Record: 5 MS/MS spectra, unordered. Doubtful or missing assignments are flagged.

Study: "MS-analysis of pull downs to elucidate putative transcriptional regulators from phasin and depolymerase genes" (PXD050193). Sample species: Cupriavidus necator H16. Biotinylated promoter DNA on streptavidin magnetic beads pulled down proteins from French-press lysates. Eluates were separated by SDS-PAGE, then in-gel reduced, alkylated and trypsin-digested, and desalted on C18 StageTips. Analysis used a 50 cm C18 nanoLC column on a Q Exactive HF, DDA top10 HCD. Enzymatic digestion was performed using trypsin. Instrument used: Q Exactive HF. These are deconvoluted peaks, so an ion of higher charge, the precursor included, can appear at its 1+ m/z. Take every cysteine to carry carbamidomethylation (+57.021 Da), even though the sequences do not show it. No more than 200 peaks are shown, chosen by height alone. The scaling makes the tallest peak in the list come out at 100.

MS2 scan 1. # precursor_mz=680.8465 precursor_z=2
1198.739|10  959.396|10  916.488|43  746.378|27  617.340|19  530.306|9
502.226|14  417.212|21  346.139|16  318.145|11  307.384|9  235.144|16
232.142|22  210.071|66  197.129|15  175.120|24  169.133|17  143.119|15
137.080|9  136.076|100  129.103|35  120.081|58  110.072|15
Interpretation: (-17.03)-QAYVGLESAQVGR
Confidence in the match: 0.99
Peak identities: Y immonium 136.076, Y immonium isotope 137.080, y1+ 175.120, y2+ 232.142, a3+ 318.145, b3+ 346.139, b5+ 502.226, y5+ 530.306, y6+ 617.340, y7+ 746.378, y9+ 916.488

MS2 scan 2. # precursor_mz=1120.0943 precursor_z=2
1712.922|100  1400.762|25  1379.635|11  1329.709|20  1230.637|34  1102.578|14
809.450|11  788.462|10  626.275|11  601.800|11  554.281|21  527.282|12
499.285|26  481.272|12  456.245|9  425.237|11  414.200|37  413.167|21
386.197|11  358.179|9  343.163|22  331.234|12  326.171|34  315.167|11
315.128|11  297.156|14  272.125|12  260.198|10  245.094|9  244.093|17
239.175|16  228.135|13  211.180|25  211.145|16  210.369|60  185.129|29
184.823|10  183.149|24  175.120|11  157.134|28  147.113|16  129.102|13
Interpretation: AIADGVPLDLDSAAAAEASAVALK
Confidence in the match: 0.90
Peak identities: y1-H2O+ 129.102, y1+ 147.113, a2+ 157.134, b2+ 185.129, internal ADG 244.093, y2+ 260.198, internal DGV 272.125, internal PLD 326.171, y3+ 331.234, internal ADGV 343.163, internal VPLD 425.237, a6+ 499.285, b6+ 527.282, internal PLDLD 554.281, y8+ 788.462, y18+ 1712.922

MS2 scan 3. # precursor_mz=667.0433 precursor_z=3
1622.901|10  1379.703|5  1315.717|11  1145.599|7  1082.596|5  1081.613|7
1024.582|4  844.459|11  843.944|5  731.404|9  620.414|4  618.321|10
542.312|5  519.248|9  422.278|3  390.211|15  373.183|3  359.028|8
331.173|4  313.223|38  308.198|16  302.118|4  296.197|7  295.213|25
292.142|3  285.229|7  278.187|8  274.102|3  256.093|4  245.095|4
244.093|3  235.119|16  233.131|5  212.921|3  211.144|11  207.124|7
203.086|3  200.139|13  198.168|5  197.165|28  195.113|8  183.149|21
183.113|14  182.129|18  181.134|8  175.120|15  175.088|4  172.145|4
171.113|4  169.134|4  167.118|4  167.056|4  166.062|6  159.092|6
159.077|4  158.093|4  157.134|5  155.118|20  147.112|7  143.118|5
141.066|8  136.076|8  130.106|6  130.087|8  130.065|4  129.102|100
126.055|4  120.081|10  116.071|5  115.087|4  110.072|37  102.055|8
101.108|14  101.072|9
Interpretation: KALPPLPHGPM(+15.99)ILVETGGR
Confidence in the match: 0.99
Peak identities: a1+ 101.108, E immonium 102.055, H immonium 110.072, y1-NH3+ 158.093, a2+ 172.145, y1+ 175.120, b2-H2O+ 182.129, b2-NH3+ 183.113, b2+ 200.139, a3+ 285.229, internal PHG 292.142, b3-H2O+ 295.213, b3-NH3+ 296.197, internal GPM(+15.99) 302.118, internal LPP 308.198, b3+ 313.223, y4-NH3+ 373.183, y4+ 390.211, y5+ 519.248, internal PPLPH 542.312, y6+ 618.321, b6+ 620.414, y7+ 731.404, y16++ 843.944, y10-CH4SO+ 1024.582, y11+ 1145.599, y13-CH4SO+ 1315.717, y13+ 1379.703, y16-CH4SO+ 1622.901

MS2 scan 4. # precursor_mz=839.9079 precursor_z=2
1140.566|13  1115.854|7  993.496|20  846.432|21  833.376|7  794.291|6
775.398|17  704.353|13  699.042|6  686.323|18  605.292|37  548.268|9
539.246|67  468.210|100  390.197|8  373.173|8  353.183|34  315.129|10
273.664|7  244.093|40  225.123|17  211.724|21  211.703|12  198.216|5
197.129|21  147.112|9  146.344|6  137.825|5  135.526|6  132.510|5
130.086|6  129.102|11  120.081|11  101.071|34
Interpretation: (-17.03)-QIQDAFFAAVGGTNEK
Confidence in the match: 0.99
Peak identities: Q immonium 101.071, F immonium 120.081, y1-H2O+ 129.102, y1-NH3+ 130.086, y1+ 147.112, a2+ 197.129, b2+ 225.123, internal QD 244.093, internal QDA 315.129, b3+ 353.183, y3-NH3+ 373.173, y3+ 390.197, b4+ 468.210, b5+ 539.246, y5+ 548.268, y6+ 605.292, b6+ 686.323, y7+ 704.353, y8+ 775.398, b7+ 833.376, y9+ 846.432, y10+ 993.496, y11+ 1140.566

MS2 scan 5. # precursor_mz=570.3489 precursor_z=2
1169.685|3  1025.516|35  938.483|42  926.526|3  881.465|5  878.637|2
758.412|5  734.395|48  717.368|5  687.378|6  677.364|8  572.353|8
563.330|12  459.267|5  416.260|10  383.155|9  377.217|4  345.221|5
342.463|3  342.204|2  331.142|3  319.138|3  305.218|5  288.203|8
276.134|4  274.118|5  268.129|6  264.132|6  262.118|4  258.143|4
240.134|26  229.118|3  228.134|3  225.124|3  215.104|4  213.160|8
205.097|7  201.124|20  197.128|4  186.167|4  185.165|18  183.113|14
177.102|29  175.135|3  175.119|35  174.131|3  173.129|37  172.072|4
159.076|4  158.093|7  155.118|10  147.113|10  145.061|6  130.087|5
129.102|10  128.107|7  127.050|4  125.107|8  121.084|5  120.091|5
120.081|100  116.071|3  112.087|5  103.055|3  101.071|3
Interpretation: no confident match